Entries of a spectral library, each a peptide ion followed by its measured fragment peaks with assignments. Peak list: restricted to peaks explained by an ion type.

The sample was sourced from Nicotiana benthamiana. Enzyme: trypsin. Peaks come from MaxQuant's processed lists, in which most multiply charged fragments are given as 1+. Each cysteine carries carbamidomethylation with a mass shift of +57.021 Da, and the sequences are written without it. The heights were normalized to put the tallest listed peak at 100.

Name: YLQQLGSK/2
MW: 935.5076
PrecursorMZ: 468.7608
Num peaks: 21
101.071 10 imm(Q)
129.102 48 y1-H2O
130.086 10 y1-NH3
136.076 100 imm(Y)
143.118 7 LG-CO internal
147.113 21 y1
171.113 5 LG internal
234.145 6 y2
242.149 4 LQ internal
249.160 59 a2
257.124 4 QQ internal
277.155 10 b2
291.166 12 y3
370.207 4 LQQ internal
404.250 15 y4
515.282 8 y5-NH3
532.309 11 y5
642.356 18 y6-H2O
643.341 38 y6-NH3
660.367 54 y6
773.451 33 y7
P(correct): 0.99

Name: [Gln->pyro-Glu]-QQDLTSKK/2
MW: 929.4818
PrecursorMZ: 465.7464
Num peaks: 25
129.102 13 y1-H2O
130.086 4 y1-NH3
147.113 10 y1
212.103 5 a2
223.071 2 b2-NH3
240.098 15 b2
275.208 5 y2
317.181 2 TSK internal
330.166 1 DLT internal
338.098 4 b3-NH3
346.203 2 y6^2+
355.125 23 b3
362.240 12 y3
440.212 4 a4
445.277 2 y4-H2O
456.742 4 parent-H2O^2+
463.287 26 y4
468.209 2 b4
551.246 2 b5-H2O
569.254 4 b5
576.373 13 y5
673.386 2 y6-H2O
691.398 19 y6
802.432 2 y7-NH3
930.485 100 parent
P(correct): 0.99

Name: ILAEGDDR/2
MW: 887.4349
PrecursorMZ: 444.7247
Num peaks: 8
175.119 20 y1
199.181 52 a2
227.176 29 b2
290.146 19 y2
462.194 10 y4
591.237 15 y5
662.274 100 y6
775.359 27 y7
P(correct): 0.99